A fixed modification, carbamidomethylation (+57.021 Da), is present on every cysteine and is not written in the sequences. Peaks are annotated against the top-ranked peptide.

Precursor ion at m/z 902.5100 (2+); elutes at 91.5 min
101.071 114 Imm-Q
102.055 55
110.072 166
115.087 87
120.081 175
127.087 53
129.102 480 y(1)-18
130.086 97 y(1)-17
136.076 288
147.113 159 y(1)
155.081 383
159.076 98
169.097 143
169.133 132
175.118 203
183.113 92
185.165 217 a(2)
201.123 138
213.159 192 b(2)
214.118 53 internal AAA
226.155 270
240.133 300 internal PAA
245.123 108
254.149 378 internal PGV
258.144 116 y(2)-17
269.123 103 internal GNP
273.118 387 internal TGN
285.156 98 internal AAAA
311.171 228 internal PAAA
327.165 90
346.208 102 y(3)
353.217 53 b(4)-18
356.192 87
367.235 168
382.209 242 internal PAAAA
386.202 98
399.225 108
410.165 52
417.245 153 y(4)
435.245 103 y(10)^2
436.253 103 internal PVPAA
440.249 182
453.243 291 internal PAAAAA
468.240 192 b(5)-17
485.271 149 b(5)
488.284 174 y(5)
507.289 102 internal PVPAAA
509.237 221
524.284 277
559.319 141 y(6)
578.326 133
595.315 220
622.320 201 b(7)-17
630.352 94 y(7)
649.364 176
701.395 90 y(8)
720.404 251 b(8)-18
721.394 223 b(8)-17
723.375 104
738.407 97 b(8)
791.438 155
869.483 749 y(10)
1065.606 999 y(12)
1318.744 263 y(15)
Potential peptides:
1. LVTGNPGVPVPAAAAAAAQK selected as M+1 (prob. 90%)
Mods: none; Explained intensity: 63%; Bond coverage: 11 of 19; From protein: Muscleblind-like protein 1 (MBNL1, Q9NR56); Taxon: Homo sapiens; Measured neutral mass: 1803.005 Da (M+1 peak)

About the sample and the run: The origin of the sample is Homo sapiens. Sample details: material: peripheral blood mononuclear cells; treatment: inflammatory stimulation; extract: nuclear proteins; method: Q Exactive LC-MS/MS. Tandem mass spectra were obtained by HCD.